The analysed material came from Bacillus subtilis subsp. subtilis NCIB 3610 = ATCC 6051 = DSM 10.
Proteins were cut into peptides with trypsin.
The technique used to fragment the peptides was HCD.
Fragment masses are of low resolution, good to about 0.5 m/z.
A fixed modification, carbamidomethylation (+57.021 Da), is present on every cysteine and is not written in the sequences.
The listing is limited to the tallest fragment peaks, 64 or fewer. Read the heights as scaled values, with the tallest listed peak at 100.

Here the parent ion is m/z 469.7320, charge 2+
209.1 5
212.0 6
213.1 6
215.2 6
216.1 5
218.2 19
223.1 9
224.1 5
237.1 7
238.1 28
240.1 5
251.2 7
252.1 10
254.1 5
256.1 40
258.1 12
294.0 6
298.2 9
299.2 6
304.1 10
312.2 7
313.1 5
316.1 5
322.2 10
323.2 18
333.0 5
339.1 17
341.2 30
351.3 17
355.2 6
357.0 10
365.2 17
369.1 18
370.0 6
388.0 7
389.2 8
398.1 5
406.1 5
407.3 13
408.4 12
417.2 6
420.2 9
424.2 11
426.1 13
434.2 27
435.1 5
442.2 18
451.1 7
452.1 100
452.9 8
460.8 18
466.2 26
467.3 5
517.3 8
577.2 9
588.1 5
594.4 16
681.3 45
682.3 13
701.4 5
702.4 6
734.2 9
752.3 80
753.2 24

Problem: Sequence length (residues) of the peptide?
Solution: The peptide has 9 residues.

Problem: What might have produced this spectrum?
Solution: GEASQTFAK, probability 0.99

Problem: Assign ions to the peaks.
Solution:
- y7, 752.3
- y6, 681.3
- y6^2+, 341.2
- y4, 466.2
- y7 iso1, 753.2
- y2, 218.2
- prec-H2O^2+, 460.8
- y3, 365.2
- y5, 594.4
- y6 iso1, 682.3
- b3, 258.1
- y4 iso1, 467.3
- b3-H2O, 240.1

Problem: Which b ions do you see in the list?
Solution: b3.

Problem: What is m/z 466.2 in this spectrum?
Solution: Peak at m/z 466.2, assigned y4: the last 4 residues (TFAK), charge 1+.